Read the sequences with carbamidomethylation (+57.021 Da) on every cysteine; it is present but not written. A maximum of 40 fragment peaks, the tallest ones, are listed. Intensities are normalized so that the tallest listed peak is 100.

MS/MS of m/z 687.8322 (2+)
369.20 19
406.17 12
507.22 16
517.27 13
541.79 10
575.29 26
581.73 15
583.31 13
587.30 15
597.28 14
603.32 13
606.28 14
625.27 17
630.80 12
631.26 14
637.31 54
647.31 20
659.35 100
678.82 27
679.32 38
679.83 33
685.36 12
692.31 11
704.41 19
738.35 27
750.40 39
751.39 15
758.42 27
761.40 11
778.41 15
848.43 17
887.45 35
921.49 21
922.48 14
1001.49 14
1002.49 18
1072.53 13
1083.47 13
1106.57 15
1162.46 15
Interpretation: SNTANHIWFER - high
Chemical formula: C61H87N19O18
Mass error: +1.6 ppm
Bonds covered: 6 of 10
Termini: one end was not made by the enzyme
Explained peaks: y9^2 587.30, b6 625.27, y4 637.31, precursor-H2O^2 678.82, precursor-NH3^2 679.32, b7 738.35, y5 750.40, y6 887.45, y7 1001.49, y7 M+1 1002.49, y8 1072.53

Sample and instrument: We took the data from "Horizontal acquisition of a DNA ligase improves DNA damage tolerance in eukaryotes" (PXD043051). The sample was obtained from Adineta vaga. Conditions of this sample: material: whole animal soluble protein extract. The digest was prepared with trypsin. Instrument used: timsTOF Pro.